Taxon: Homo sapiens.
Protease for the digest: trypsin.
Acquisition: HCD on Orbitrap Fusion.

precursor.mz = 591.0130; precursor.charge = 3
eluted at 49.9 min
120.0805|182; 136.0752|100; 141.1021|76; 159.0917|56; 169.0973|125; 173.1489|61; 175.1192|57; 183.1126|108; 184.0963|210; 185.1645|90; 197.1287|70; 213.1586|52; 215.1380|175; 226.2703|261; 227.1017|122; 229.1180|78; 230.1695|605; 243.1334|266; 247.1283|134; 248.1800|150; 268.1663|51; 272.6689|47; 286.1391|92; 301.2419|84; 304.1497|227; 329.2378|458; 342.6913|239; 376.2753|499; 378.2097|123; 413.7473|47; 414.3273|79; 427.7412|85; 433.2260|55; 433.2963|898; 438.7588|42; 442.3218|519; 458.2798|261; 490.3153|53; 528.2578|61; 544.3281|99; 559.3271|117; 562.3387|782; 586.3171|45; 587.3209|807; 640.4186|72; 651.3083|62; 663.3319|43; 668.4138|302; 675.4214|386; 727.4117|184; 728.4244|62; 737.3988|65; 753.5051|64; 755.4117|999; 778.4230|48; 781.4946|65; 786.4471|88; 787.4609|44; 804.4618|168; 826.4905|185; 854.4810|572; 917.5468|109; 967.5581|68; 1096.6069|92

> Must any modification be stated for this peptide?
Yes. Reportable: a TMT 6/10/11-plex tag on the N-terminus, succinylation on K1 and a TMT 6/10/11-plex tag on K11.

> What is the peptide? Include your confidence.
[TMT6plex]-K[Succinyl]EPAVLELEGK[TMT6plex] [90%]

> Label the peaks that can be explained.
376.28 y1, 433.30 y2, 562.34 y3, 675.42 y4, 804.46 y5, 917.55 y6, 544.33 y8++, 458.28 b1, 587.32 b2, 342.69 b3++, 755.41 b4, 378.21 b4++, 854.48 b5, 427.74 b5++, 967.56 b6, 1096.61 b7, 272.67 y3-H2O++, 786.45 y5-H2O, 737.40 b4-H2O, 559.33 a2, 727.41 a4, 826.49 a5, 141.10 int(PA-CO), 169.10 int(PA), 185.16 int(VL-CO), 213.16 int(VL), 215.14 int(LE-CO), 227.10 int(EP), 243.13 int(LE), 268.17 int(PAV), 230.17 intact tag

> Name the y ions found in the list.
y1, y2, y3, y4, y5, y6 and y8.

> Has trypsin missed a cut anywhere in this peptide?
Missed sites: 0.